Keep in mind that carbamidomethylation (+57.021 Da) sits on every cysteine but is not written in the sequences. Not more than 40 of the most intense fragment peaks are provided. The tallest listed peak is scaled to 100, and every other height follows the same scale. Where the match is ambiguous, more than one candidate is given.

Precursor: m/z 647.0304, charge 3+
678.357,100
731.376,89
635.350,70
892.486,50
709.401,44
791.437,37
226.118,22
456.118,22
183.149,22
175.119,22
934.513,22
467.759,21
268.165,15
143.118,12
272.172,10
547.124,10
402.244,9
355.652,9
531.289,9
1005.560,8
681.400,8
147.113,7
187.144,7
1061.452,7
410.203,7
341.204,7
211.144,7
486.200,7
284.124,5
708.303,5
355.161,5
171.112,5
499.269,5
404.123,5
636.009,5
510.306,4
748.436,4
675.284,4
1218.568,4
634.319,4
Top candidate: LNDRPLPQLTIFEQVR (prob. 0.99)
Share of listed intensity explained: 54%; Cleavages seen: 9 of 15; Source protein: Acetyl-CoA carboxylase (pod-2, H2L0M0); Residues: 1246-1261; Cleavage: one end was not made by the enzyme
Assigned peaks: {"175.119": "y1", "183.149": "internal-PL-CO", "211.144": "internal-PL", "226.118": "internal-PQ", "402.244": "y3", "467.759": "b8(2+)", "499.269": "b4", "531.289": "y4", "678.357": "y5", "681.400": "a6", "709.401": "b6", "791.437": "y6", "892.486": "y7", "934.513": "b8", "1005.560": "y8"}

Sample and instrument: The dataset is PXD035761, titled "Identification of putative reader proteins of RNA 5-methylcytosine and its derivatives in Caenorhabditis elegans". Sample source (organism): Caenorhabditis elegans. Sample conditions: material: whole worm lysate, RNA bait pulldown; time: gravid adult; medium: NGM plates with E. coli HB101. Proteolysis: trypsin. Measured on Q Exactive. Peaks come from MaxQuant's processed lists, in which most multiply charged fragments are given as 1+.